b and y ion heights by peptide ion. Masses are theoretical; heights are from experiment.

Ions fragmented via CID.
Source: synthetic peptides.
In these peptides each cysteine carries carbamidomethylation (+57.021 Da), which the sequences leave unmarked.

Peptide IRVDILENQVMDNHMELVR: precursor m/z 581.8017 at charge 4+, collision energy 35
242.648	5	b4^2
270.192	1	b2
355.732	9	b6^2
382.179	3	y9^3
392.710	1	y6^2
415.202	7	y10^3
420.253	14	b7^2
449.732	14	y7^2
457.888	5	y11^3
477.274	12	b8^2
484.288	22	b4
495.903	32	y12^3
507.245	24	y8^2
516.314	3	y4
538.917	11	y13^3
541.304	93	b9^2
559.951	14	b14^3
572.766	100	y9^2
590.838	16	b10^2
597.372	29	b5
614.306	3	y15^3
622.300	89	y10^2
647.354	4	y5
656.358	4	b11^2
685.671	1	y17^3
686.329	25	y11^2
710.456	25	b6
713.872	5	b12^2
743.350	55	y12^2
807.872	29	y13^2
839.499	22	b7
864.414	3	y14^2
953.541	4	b8
1081.600	3	b9

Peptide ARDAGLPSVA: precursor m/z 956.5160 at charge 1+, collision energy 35
343.172	21	b3
373.208	31	y4
414.210	3	b4
471.231	10	b5
486.292	5	y5
584.315	35	b6
681.368	3	b7
768.400	17	b8
867.468	53	b9
885.479	100	y9

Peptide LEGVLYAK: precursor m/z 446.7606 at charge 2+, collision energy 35
218.150	1	y2
243.134	44	b2
300.155	3	b3
381.213	6	y3
399.224	5	b4
494.297	13	y4
512.308	3	b5
593.366	3	y5
650.387	100	y6
675.371	1	b6
779.430	8	y7

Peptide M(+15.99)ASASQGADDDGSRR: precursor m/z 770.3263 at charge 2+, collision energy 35
306.112	2	b3
331.220	2	y2
377.149	2	b4
410.681	2	y7^2
418.252	1	y3
464.181	4	b5
475.274	100	y4
538.739	4	y10^2
582.255	7	y11^2
590.300	54	y5
592.240	5	b6
617.774	8	y12^2
649.261	3	b7
661.290	22	y13^2
696.809	3	y14^2
705.327	35	y6
720.298	4	b8
835.325	34	b9
891.391	3	y8
948.413	1	y9
950.352	29	b10
1065.379	56	b11
1365.534	2	b14

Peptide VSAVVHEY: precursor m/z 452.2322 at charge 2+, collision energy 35
182.081	7	y1
187.108	33	b2
258.145	11	b3
311.124	5	y2
357.213	25	b4
359.182	8	y6^2
361.695	6	b7^2
402.698	3	y7^2
547.251	57	y4
593.341	5	b6
646.320	30	y5
717.357	100	y6
722.383	6	b7
804.389	31	y7

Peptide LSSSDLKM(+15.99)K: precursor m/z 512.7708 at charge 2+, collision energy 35
201.123	16	b2
294.148	13	y2
369.197	4	y6^2
375.187	1	b4
412.713	99	y7^2
422.243	8	y3
456.229	100	y8^2
490.214	16	b5
535.327	28	y4
603.298	4	b6
650.354	14	y5
731.393	8	b7
737.386	25	y6
824.418	62	y7
878.429	11	b8
911.450	16	y8

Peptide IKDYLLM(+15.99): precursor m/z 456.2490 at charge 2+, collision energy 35
166.053	53	y1
242.186	20	b2
260.642	2	b4^2
279.137	62	y2
357.213	6	b3
373.726	2	b6^2
392.221	31	y3
399.707	14	y6^2
520.277	18	b4
555.285	5	y4
633.361	49	b5
670.312	36	y5
746.445	100	b6
798.407	21	y6

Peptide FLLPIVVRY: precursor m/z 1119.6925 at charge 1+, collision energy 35
338.182	6	y2
374.244	5	b3
437.251	6	y3
471.297	13	b4
536.319	10	y4
584.381	10	b5
649.403	2	y5
683.449	19	b6
746.456	26	y6
782.517	11	b7
859.540	10	y7
938.619	100	b8
972.624	6	y8

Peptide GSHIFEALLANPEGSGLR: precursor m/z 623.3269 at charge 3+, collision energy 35
288.203	1	y2
345.224	4	y3
358.190	57	y7^2
415.212	19	y8^2
428.222	10	b8^2
432.257	3	y4
450.730	6	y9^2
484.764	55	b9^2
489.278	14	y5
507.272	11	y10^2
520.282	77	b10^2
542.272	3	b5
563.814	9	y11^2
577.304	79	b11^2
599.333	2	y12^2
618.321	7	y6
663.854	7	y13^2
671.315	2	b6
690.351	6	b13^2
715.373	100	y7
718.862	2	b14^2
737.388	1	y14^2
742.352	5	b7
762.378	7	b15^2
829.416	42	y8
847.431	6	b17^2
855.436	22	b8
900.453	12	y9
968.520	12	b9
1013.537	2	y10
1039.557	12	b10
1153.600	11	b11

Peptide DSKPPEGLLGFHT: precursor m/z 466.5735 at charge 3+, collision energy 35
203.066	7	b2
257.124	18	y2
263.137	1	b5^2
287.653	62	y5^2
327.658	12	b6^2
331.161	4	b3
344.195	8	y6^2
356.169	6	b7^2
372.706	10	y7^2
404.193	67	y3
412.711	87	b8^2
428.214	10	b4
437.227	4	y8^2
461.214	73	y4
497.764	19	b10^2
525.267	2	b5
534.280	11	y10^2
571.298	3	b11^2
574.298	100	y5
598.327	52	y11^2
639.828	18	b12^2
641.843	5	y12^2
654.309	15	b6
687.382	1	y6
711.331	20	b7
744.404	8	y7
824.415	54	b8

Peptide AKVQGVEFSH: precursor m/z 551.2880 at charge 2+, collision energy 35
156.077	6	y1
200.139	36	b2
243.109	13	y2
299.208	25	b3
338.158	1	y6^2
356.703	2	b7^2
390.177	22	y3
402.188	1	y7^2
427.266	12	b4
451.722	8	y8^2
484.288	6	b5
515.769	19	y9^2
519.220	52	y4
583.356	19	b6
618.288	9	y5
675.310	80	y6
712.399	18	b7
803.368	25	y7
859.467	12	b8
902.437	100	y8
946.499	35	b9

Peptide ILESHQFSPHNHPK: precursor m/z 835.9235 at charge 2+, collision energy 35
244.166	10	y2
356.218	3	b3
381.224	10	y3
482.243	3	y8^2
495.267	11	y4
546.273	5	y9^2
580.309	16	b5
588.793	5	b10^2
614.802	15	y10^2
632.326	8	y5
645.815	19	b11^2
658.318	65	y11^2
708.367	52	b6
714.344	77	b12^2
722.839	37	y12^2
729.379	100	y6
762.871	13	b13^2
779.381	19	y13^2
816.411	60	y7
855.436	45	b7
942.468	58	b8
963.480	76	y8
1039.521	5	b9
1091.538	37	y9
1176.580	21	b10
1228.597	13	y10
1290.623	29	b11
1315.629	6	y11
1427.682	58	b12
1444.672	3	y12